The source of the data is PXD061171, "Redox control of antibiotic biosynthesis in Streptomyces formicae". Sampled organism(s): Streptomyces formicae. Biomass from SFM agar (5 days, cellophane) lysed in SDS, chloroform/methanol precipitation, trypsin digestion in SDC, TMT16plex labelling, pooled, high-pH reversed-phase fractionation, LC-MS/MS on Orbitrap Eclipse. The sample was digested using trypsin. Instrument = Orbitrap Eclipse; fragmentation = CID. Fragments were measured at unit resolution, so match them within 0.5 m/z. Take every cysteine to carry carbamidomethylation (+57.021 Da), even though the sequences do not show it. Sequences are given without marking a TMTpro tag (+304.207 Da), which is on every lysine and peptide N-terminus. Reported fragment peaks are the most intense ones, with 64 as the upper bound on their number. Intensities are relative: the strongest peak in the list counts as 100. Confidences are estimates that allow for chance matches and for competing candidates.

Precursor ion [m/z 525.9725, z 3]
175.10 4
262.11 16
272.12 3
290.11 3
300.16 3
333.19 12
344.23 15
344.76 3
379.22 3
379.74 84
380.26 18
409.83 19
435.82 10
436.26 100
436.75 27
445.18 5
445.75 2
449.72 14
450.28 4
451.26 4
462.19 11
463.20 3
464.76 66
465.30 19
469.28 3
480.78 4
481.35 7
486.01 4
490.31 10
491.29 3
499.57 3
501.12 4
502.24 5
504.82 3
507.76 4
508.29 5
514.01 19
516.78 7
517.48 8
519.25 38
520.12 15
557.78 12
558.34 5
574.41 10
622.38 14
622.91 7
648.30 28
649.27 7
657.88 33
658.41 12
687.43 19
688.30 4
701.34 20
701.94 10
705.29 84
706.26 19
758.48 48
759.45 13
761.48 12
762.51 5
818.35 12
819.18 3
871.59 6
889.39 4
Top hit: AVVLAIGEGEASR (confidence 99%)
Mods: only the fixed ones
Elemental formula: C62[13C]7H119N17[15N]2O22
Calculated monoisotopic mass: 1574.8953 Da
Precursor error: +0.3 ppm
Matched intensity: 73%
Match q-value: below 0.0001
Taxon: Streptomyces formicae
Observed mass: 1574.896 Da
Order not shown by the fragments: A1-V3
Peak assignments: 175.10: y1, 262.11: y2, 333.19: y3, 344.23: y7-H2O^2 or b4^2, 379.74: b5^2, 409.83: y8^2, 436.26: b6^2, 462.19: y4, 463.20: y4+i, 464.76: b7^2, 519.25: y5, 520.12: y5+i, 557.78: b9^2, 574.41: b3, 622.38: b10^2, 648.30: y6, 649.27: y6+i, 657.88: b11^2, 687.43: b4, 701.34: b12^2, 705.29: y7, 706.26: y7+i, 758.48: b5, 759.45: b5+i, 818.35: y8, 819.18: y8+i, 871.59: b6, 889.39: y9